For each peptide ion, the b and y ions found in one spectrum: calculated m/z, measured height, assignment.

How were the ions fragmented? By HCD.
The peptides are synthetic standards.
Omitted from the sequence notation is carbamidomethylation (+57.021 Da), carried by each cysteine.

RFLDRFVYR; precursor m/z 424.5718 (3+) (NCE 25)
175.119 140 y1+
219.129 20 y3++
292.663 20 y4++
304.177 50 b2+
338.182 170 y2+
344.698 260 b5++
370.714 999 y5++
417.261 90 b3+
418.232 40 b6++
428.227 10 y6++
437.251 190 y3+
467.767 160 b7++
484.769 70 y7++
532.288 519 b4+
549.298 300 b8++
558.303 490 y8++
584.319 250 y4+

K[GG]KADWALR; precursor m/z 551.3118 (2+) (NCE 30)
175.119 180 y1+
288.203 40 y2+
359.240 90 y3+
371.240 310 b2+
372.195 20 b5++
430.243 70 y7++
442.277 90 b3+
545.319 400 y4+
557.304 200 b4+
660.346 220 y5+
731.383 999 y6+
743.383 20 b5+
814.421 80 b6+
859.478 300 y7+
927.505 90 b7+

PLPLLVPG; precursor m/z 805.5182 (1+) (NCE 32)
173.092 70 y2+
211.144 749 b2+
272.160 40 y3+
308.197 240 b3+
421.281 759 b4+
534.365 999 b5+
595.381 40 y6+
633.433 539 b6+
730.486 10 b7+

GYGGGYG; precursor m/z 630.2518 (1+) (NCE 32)
221.092 939 b2+
239.103 999 y2+
278.114 689 b3+
296.124 230 y3+
335.135 859 b4+
353.146 160 y4+
392.156 879 b5+
410.167 240 y5+
573.230 140 y6+

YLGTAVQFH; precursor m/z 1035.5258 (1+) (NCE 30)
156.077 999 y1+
277.155 170 b2+
303.145 879 y2+
334.176 120 b3+
431.204 629 y3+
435.224 200 b4+
506.261 260 b5+
530.272 599 y4+
601.309 250 y5+
605.329 270 b6+
702.357 120 y6+
733.388 180 b7+
759.378 370 y7+
880.456 160 b8+

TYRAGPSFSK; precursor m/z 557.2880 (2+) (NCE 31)
147.113 659 y1+
234.145 999 y2+
265.118 70 b2+
323.669 20 b6++
367.185 60 b7++
381.213 200 y3+
421.219 170 b3+
425.233 50 y8++
440.719 80 b8++
468.245 60 y4+
484.235 90 b9++
492.257 50 b4+
506.764 100 y9++
549.278 240 b5+
565.298 100 y5+
622.320 100 y6+
646.331 50 b6+
693.357 190 y7+
733.363 719 b7+
849.458 120 y8+
880.431 909 b8+
967.463 709 b9+

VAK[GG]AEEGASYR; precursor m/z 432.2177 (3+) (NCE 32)
171.113 170 b2+
175.119 230 y1+
213.111 20 y3++
248.629 20 y4++
277.140 10 y5++
338.182 210 y2+
413.251 80 b3+
425.214 889 y3+
484.288 50 b4+
496.251 330 y4+
553.273 999 y5+
562.770 70 y9++
598.289 20 y10++
613.330 70 b5+
682.315 390 y6+
742.373 20 b6+
799.394 30 b7+
811.358 260 y7+
882.395 430 y8+

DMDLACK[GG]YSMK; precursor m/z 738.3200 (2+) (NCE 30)
147.113 130 y1+
247.075 340 b2+
278.153 90 y2+
362.102 999 b3+
365.185 200 y3+
465.712 30 y6++
475.186 120 b4+
501.231 60 y7++
528.249 200 y4+
546.223 80 b5+
557.773 70 y8++
615.286 80 y9++
680.807 20 y10++
706.253 30 b6+
770.387 180 y5+
930.417 569 y6+
948.391 20 b7+
1001.454 769 y7+
1111.455 10 b8+
1114.538 190 y8+
1229.565 220 y9+

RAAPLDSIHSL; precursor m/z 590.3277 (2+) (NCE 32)
110.071 779 imm(H)
132.102 10 y1+
219.134 60 y2+
299.183 40 b3+
356.193 370 y3+
469.277 10 y4+
481.264 639 b9++
509.319 30 b5+
524.780 440 b10++
556.309 50 y5+
624.346 290 b6+
711.378 310 b7+
824.462 999 b8+
881.473 20 y8+
961.521 50 b9+

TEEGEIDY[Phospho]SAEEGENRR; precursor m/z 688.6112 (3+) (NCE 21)
231.098 400 b2+
360.140 100 b3+
417.162 20 b4+
546.204 60 b5+
645.759 50 y10++
659.288 20 b6+
703.273 150 y11++
759.815 330 y12++
824.336 80 y13++
852.847 569 y14++
917.368 999 y15++
981.889 30 y16++

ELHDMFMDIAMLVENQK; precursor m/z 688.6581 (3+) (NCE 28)
147.113 50 y1+
275.171 50 y2+
365.708 60 y6++
380.193 30 b3+
389.214 250 y3+
431.229 80 y7++
495.220 40 b4+
510.202 300 b8++
518.257 410 y4+
566.744 220 b9++
602.262 300 b10++
617.325 999 y5+
626.260 80 b5+
667.783 60 b11++
730.409 729 y6+
773.329 150 b6+
861.450 589 y7+
904.369 90 b7+
932.487 390 y8+
1019.396 799 b8+
1045.571 30 y9+
1132.480 180 b9+
1160.598 20 y10+
1203.517 390 b10+
1334.558 110 b11+